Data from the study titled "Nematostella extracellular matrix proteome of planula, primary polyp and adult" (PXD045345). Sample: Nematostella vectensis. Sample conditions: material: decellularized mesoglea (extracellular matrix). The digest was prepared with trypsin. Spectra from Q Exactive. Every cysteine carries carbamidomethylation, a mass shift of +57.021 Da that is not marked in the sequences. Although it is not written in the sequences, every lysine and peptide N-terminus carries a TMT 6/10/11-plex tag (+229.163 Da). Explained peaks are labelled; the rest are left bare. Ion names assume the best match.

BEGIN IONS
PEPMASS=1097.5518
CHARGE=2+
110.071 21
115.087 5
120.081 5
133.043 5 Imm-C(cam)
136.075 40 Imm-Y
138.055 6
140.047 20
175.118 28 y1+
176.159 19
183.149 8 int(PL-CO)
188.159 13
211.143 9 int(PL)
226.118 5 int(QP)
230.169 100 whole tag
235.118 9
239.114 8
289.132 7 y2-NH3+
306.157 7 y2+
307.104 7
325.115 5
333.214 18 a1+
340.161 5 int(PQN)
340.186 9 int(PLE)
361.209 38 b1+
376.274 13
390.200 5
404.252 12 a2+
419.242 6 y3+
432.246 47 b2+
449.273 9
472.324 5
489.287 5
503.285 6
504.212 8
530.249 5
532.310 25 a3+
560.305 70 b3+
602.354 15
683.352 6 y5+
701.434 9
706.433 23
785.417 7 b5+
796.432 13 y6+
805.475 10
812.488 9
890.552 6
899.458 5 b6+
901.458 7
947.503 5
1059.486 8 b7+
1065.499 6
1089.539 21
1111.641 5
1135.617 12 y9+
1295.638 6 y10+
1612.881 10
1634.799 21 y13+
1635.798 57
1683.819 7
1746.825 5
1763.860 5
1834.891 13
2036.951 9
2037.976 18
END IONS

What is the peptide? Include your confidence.
MAQPQNCPLEIYTIMR
Posterior probability: 99%

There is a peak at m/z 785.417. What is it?
The identity of the m/z 785.417 peak is b5+: the first 5 residues (MAQPQ), charge 1+.